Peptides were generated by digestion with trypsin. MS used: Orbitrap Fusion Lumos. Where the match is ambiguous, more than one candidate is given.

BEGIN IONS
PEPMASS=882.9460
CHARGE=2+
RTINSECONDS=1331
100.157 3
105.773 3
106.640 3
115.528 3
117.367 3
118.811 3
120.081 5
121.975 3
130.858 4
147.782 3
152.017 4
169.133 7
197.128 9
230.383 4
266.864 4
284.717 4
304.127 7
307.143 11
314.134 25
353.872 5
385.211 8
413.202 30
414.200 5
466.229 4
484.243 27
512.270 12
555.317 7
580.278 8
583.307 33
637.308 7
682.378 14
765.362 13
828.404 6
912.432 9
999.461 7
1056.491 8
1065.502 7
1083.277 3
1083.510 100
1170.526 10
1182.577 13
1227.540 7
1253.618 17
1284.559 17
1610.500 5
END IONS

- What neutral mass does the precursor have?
  1763.877 Da, i.e. (m/z − 1.00728) × 2.

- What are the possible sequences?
  VPTDVAVPSATFSSVC(+57.02)K - secure, 99%

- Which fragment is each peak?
  307.143: y2
580.278: y5
1083.510: y10
1182.577: y11
1253.618: y12
197.128: b2
413.202: b4
512.270: b5
583.307: b6
682.378: b7
1065.502: y10-H2O
169.133: a2
385.211: a4
314.134: int PTD
484.243: int PTDVA
120.081: imm. F
Apparently also in the isolation window: FSSC(+57.02)GGGGGSFGAGGGFGSR (2+, m/z 883.37): y7 637.308, y9 765.362, y10 912.432, y11 999.461, y12 1056.491, y14 1170.526, y15 1227.540